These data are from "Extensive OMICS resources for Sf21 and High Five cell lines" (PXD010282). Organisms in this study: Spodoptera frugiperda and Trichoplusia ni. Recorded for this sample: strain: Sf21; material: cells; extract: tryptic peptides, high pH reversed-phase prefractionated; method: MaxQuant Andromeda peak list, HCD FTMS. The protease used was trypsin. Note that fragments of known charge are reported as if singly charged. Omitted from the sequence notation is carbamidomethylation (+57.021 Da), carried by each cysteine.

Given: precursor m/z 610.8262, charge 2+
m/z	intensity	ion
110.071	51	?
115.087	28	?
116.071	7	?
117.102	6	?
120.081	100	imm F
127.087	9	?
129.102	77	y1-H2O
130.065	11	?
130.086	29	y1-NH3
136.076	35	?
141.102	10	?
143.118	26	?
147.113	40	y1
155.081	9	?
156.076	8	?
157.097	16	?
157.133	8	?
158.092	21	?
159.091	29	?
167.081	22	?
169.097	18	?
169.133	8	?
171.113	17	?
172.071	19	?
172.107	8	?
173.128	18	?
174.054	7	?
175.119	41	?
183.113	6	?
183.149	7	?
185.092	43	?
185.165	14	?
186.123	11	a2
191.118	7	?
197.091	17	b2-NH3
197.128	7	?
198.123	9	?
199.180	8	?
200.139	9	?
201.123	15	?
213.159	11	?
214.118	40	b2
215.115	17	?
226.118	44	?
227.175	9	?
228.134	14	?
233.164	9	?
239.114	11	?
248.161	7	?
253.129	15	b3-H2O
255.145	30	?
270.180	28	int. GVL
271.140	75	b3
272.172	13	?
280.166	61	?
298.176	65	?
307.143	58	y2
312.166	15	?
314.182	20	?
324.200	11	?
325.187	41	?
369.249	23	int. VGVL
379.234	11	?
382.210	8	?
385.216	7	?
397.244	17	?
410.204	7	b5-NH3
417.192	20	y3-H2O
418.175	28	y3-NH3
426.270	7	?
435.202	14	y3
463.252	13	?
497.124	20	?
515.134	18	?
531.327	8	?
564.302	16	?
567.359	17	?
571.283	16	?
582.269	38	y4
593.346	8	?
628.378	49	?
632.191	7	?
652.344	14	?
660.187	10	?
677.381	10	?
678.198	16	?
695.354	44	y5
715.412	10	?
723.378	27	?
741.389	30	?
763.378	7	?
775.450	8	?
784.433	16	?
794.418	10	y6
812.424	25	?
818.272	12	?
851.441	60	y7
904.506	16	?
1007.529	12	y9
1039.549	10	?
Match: VNGVGVLFQCK (confident)
Molecular formula: C54H89N15O15S
Calculated mass: 1219.6383 Da
Precursor mass error: -0.4 ppm
Explained intensity: 35%
Bonds covered: 9 of 10
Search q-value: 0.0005
Measured neutral mass: 1219.638 Da
Residues whose order the peaks leave open: V1-N2